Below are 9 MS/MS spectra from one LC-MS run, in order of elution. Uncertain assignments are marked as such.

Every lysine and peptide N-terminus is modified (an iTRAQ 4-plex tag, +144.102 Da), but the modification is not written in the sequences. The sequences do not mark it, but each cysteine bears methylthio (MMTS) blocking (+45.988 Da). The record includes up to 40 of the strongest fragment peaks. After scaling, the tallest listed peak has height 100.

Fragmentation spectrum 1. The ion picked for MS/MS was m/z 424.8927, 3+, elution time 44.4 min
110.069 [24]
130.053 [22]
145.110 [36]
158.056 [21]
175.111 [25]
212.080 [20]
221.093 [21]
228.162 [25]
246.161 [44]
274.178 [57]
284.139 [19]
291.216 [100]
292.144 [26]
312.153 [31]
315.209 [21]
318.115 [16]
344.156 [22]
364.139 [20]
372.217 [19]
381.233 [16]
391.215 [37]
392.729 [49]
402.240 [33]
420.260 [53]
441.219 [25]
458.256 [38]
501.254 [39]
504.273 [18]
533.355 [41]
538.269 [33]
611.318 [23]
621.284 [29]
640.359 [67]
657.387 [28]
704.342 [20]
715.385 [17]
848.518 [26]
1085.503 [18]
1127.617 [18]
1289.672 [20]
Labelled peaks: cleaved tag 145.110, b1+ 246.161, y1+ 291.216, b2-H2O+ 391.215, y2-H2O+ 402.240, y2+ 420.260, b3+ 538.269
Putative peptide: TYETTLEK - 45% or something unlisted - 55%

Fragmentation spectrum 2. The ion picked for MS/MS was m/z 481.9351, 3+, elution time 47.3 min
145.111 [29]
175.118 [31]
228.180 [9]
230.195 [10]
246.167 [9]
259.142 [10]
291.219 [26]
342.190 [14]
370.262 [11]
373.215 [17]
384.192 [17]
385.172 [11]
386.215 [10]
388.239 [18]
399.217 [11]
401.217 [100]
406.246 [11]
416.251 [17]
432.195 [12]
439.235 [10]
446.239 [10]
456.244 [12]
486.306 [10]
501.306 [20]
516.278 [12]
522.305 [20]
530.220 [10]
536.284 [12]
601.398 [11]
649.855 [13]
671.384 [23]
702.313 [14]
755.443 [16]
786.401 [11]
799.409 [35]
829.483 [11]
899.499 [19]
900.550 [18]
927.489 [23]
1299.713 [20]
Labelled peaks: cleaved tag 145.111, y1+ 175.118, a1+ 230.195, b2+ 373.215, y3-NH3+ 384.192, y3+ 401.217, b5-H2O++ 406.246, b7++ 522.305, y7+ 799.409
Putative peptide: IDKPSVDPER - 55% or something unlisted - 45%

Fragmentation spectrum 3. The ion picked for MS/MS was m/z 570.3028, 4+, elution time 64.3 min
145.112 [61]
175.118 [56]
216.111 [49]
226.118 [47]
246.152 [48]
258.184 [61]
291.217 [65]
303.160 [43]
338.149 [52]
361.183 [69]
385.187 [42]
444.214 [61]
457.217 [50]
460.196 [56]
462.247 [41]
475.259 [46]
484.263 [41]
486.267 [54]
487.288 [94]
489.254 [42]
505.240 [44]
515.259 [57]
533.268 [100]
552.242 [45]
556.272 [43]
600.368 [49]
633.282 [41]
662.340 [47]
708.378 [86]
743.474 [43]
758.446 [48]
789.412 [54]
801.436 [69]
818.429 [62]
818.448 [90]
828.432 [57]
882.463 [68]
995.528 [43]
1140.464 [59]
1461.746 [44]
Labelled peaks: none made
Putative peptide: no reliable match

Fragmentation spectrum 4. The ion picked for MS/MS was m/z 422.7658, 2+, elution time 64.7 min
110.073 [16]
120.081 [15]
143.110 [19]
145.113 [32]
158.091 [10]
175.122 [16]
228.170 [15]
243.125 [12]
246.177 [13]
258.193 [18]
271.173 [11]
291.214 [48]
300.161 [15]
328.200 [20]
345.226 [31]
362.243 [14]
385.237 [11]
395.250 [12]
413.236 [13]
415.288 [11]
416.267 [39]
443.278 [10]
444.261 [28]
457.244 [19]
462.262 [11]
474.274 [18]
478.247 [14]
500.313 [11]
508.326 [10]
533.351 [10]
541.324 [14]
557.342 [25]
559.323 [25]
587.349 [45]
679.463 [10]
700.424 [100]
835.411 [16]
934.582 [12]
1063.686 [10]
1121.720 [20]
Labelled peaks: y1-NH3+ 158.091, y1+ 175.122, y3-NH3+ 328.200, y3+ 345.226, y4+ 416.267, b4+ 500.313
Putative peptide: RAGAIGR - 40% or something unlisted - 60%

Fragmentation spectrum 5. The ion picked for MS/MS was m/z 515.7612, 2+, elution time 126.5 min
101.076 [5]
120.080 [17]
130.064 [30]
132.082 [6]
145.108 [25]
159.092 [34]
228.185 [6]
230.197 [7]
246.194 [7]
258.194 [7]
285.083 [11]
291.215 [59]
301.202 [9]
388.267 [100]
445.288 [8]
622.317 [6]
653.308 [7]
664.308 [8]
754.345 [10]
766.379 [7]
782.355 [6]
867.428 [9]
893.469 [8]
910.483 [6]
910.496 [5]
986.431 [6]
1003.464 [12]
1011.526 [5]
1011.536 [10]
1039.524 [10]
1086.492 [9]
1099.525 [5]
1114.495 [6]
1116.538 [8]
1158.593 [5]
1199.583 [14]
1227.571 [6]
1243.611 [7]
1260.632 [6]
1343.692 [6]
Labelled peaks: none made
Putative peptide: unidentified

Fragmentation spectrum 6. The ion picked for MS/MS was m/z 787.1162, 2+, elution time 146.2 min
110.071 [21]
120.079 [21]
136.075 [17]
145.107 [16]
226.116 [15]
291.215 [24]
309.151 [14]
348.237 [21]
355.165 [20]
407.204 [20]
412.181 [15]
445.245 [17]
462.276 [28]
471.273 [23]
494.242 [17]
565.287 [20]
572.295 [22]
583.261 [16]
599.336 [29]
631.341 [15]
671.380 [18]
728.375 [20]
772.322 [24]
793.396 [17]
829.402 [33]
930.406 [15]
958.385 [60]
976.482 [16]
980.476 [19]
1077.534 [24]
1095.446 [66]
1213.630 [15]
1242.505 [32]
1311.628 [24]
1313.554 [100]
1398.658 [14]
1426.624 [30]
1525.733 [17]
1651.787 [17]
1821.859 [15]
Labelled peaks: none made
Putative peptide: unidentified

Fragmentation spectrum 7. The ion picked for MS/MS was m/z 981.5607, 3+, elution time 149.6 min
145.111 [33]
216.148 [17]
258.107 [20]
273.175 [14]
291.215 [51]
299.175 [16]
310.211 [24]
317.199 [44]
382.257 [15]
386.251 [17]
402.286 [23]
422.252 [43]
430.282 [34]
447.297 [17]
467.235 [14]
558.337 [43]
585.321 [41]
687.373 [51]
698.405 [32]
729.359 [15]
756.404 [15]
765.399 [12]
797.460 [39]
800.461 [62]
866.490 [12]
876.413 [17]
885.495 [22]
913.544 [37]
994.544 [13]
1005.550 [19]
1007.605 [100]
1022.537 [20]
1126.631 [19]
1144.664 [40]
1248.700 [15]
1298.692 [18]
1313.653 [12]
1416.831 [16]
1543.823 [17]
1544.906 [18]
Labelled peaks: none made
Putative peptide: no reliable match

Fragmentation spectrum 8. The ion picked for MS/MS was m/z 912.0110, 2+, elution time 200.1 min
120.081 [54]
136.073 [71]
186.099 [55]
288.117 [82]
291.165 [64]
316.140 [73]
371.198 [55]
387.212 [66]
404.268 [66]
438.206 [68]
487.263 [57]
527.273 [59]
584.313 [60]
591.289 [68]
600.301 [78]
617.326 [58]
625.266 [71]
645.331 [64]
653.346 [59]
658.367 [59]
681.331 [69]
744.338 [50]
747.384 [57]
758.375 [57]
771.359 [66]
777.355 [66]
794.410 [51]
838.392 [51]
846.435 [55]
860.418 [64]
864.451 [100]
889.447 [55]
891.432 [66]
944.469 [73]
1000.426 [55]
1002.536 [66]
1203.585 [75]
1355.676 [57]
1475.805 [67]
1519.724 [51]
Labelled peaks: none made
Putative peptide: unassigned

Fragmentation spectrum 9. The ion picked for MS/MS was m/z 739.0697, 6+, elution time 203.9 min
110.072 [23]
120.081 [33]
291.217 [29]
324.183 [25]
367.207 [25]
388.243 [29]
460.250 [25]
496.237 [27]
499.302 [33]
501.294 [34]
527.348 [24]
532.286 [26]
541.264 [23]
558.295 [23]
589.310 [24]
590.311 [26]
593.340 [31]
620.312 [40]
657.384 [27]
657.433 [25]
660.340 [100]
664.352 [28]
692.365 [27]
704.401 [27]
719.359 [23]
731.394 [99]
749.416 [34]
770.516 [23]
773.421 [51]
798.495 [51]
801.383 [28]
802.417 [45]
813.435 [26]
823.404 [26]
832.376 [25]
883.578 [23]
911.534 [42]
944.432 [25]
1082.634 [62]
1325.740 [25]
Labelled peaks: none made
Putative peptide: no peptide assigned

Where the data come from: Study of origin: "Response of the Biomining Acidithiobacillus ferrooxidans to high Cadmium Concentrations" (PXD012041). The biological material was derived from Acidithiobacillus ferrooxidans ATCC 53993. The sample: strain: ATCC 53993; material: cells; itraq mix: control (114), adapted to 100 mM CdSO4 (115), 60 min shock in 75 mM CdSO4 (116). Protein cleavage by trypsin. MS instrument: TripleTOF 5600.